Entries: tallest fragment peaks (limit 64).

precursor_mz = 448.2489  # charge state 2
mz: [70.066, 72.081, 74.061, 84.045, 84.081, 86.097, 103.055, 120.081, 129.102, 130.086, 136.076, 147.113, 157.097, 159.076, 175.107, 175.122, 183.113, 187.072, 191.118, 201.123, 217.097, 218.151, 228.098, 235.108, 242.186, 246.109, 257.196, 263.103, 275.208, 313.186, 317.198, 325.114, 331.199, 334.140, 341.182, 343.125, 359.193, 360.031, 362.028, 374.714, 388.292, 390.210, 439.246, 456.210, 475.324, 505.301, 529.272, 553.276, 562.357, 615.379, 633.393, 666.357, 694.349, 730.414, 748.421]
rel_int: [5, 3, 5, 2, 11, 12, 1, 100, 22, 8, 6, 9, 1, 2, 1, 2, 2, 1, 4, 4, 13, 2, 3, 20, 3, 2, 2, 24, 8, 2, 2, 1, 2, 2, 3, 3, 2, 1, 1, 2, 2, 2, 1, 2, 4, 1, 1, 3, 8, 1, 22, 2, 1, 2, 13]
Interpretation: FDASSLKK
Match confidence: 99%
Other candidates: -
Modified residues: none; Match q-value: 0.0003; Source protein: Uncharacterized protein (PBR_0176, D8DZW9); Taxon: Segatella baroniae; Observed mass: 894.483 Da; Residues the ladder does not order: none
Ions assigned: [(84.081, "imm. K-17"), (86.097, "imm. L/I"), (120.081, "imm. F"), (129.102, "y_1-18"), (130.086, "y_1-17"), (147.113, "y_1"), (159.076, "internal AS"), (183.113, "internal SL-18"), (187.072, "internal DA"), (201.123, "internal SL"), (228.098, "internal ASS-18"), (235.108, "a_2"), (242.186, "internal LK"), (246.109, "internal ASS"), (257.196, "y_2-18"), (263.103, "b_2"), (275.208, "y_2"), (317.198, "y_6^2"), (334.140, "b_3"), (359.193, "internal ASSL"), (374.714, "y_7^2"), (388.292, "y_3"), (439.246, "precursor-18^2"), (475.324, "y_4"), (562.357, "y_5"), (615.379, "y_6-18"), (633.393, "y_6"), (730.414, "y_7-18"), (748.421, "y_7")]

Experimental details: The specimen is from Segatella baroniae B14. The enzyme used for digestion was trypsin. Spectra were recorded on Q Exactive HF using HCD fragmentation.